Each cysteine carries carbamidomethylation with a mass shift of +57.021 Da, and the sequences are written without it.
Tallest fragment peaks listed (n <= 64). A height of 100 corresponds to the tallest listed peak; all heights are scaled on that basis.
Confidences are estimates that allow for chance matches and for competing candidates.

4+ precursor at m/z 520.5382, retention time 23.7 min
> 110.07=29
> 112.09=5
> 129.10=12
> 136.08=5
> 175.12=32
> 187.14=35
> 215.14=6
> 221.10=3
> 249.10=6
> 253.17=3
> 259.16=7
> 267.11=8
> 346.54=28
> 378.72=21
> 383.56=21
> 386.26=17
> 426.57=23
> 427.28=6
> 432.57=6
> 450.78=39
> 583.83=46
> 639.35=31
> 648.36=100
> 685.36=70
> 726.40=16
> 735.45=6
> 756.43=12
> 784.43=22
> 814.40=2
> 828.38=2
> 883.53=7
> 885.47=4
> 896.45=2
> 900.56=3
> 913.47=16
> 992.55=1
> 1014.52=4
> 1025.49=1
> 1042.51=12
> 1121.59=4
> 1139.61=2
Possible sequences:
- TLREQGVEEHETLLLRR, 99%
Formula: C88H151N29O29; Monoisotopic mass: 2078.1232 Da; Precursor error: +0.2 ppm; Explained intensity: 84%; Backbone bonds with an ion: 9 of 16; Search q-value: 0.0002; Source protein: Talin-1 (TLN1, Q9Y490); Protein positions: 179-195; Observed mass: 2078.124 Da; Order not shown by the fragments: T1-L2, R3-Q5, T12-R16
Peak identities:
mz,ion
648.36,y10²⁺
685.36,b6
583.83,y9²⁺
450.78,y7²⁺
187.14,a2
175.12,y1
639.35,y10-H2O²⁺
110.07,immonium H
346.54,y8³⁺
784.43,b7
386.26,y6²⁺
913.47,b8
726.40,y12²⁺
1042.51,b9
756.43,a7
267.11,internal EH
883.53,y7-NH3
432.57,y10³⁺
215.14,b2
249.10,internal EH-H2O
427.28,y3-NH3
112.09,immonium R-NH3
1014.52,a9
885.47,a8
900.56,y7
896.45,b8-NH3
1025.49,b9-NH3

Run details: Material from Homo sapiens was analysed. The study asks how cells balance plasma membrane budding and late endosome fusion in extracellular vesicle release, following up a CRISPRa screen that identified MARCKSL1 as a regulator of CD63 surface display. These runs are gel bands from TurboID proximity biotinylation pull-downs used to find MARCKSL1 interaction partners in human cells. Digest: trypsin. Frag. method: HCD.